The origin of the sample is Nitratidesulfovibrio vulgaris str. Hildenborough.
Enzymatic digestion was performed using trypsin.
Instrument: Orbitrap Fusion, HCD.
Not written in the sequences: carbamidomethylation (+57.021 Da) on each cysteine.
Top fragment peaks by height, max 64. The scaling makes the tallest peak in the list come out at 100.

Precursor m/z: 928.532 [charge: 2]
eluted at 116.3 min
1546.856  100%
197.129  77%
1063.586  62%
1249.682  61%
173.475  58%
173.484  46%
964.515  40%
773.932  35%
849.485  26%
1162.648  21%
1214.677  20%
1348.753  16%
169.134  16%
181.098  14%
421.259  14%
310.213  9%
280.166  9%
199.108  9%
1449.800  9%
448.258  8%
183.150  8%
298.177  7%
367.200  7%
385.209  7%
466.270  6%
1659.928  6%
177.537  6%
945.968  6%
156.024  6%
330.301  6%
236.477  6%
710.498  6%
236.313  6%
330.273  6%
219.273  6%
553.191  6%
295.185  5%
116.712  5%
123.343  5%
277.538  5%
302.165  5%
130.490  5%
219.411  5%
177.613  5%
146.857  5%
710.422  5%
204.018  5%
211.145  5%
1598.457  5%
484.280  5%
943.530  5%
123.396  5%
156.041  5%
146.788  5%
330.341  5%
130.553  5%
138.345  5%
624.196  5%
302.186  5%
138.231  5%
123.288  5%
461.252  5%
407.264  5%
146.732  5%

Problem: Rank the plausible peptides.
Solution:
1. VPIPTVSVVDFTAILER, high

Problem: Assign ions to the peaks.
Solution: y14 = 1546.856 | b2 = 197.129 | y9 = 1063.586 | y11 = 1249.682 | y8 = 964.515 | y14^2 = 773.932 | y7 = 849.485 | y10 = 1162.648 | y12 = 1348.753 | a2 = 169.134 | int(PT-H2O) = 181.098 | b3 = 310.213 | int(PTV-H2O) = 280.166 | int(PT) = 199.108 | y13 = 1449.800 | int(PI-CO) = 183.150 | int(PTV) = 298.177 | int(PTVS) = 385.209 | y15 = 1659.928 | int(PI) = 211.145 | int(PTVSV) = 484.280 | b4 = 407.264